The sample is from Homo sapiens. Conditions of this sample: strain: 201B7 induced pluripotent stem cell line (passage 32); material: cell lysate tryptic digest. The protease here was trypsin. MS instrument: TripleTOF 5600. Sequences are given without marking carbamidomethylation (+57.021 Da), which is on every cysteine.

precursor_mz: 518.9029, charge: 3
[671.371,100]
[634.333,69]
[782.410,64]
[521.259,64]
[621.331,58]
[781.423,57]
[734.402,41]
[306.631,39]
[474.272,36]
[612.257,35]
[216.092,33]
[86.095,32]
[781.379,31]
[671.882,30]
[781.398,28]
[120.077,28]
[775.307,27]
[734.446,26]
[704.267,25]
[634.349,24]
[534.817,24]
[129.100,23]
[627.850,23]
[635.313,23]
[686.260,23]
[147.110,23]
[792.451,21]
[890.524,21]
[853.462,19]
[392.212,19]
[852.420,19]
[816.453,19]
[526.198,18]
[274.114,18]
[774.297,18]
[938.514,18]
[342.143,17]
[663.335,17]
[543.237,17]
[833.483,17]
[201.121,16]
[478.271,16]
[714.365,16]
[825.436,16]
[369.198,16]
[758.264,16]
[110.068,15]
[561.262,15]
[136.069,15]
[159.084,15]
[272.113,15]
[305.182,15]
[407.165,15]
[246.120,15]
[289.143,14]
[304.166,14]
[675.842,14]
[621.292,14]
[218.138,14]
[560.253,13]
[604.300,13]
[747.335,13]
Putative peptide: QWNNCAFLESSAK
Estimated probability: 0.99
Intensity explained: 19% | Cleavages seen: 6 of 12 | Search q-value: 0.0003
Marked peaks: 305.182 -> y3 +SAK | 392.212 -> y4 +S | 521.259 -> y5 +E | 634.333 -> y6 +L | 781.398 -> y7 +F | 543.237 -> b4 | 774.297 -> b6 +CA | 201.121 -> y2-NH3 | 526.198 -> b4-NH3 | 86.095 -> immonium L/I